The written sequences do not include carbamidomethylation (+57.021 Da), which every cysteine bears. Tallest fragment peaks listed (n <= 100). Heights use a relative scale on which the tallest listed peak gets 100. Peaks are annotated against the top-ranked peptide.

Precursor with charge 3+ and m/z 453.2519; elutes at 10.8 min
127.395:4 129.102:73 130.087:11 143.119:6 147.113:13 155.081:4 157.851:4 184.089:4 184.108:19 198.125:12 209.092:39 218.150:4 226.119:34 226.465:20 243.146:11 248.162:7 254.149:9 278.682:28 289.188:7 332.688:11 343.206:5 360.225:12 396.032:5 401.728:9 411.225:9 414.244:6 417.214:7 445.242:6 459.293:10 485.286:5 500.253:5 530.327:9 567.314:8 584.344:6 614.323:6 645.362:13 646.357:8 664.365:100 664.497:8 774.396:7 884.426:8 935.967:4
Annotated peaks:
147.113 → y1
218.150 → y2
289.188 → y3
360.225 → y4
459.293 → y5
530.327 → y6
645.362 → y7
774.396 → y8
414.244 → b3
485.286 → b4
243.146 → b4++
584.344 → b5
129.102 → y1-H2O
130.087 → y1-NH3
Peptide matches:
1) RKEAVEDAVAAAK (prob. 99%)
Molecular formula: C57H100N18O20
Matched intensity: 32%
Cleavages seen: 10 of 12
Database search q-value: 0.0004

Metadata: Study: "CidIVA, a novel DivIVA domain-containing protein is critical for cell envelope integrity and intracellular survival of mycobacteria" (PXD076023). Experimental condition: organism: Mycobacterium smegmatis; material: cell lysate immunoprecipitate; treatment: anti-FLAG pull-down; time: 12 h growth. Protease for the digest: trypsin. Instrument: orbitrap (fragmentation by HCD).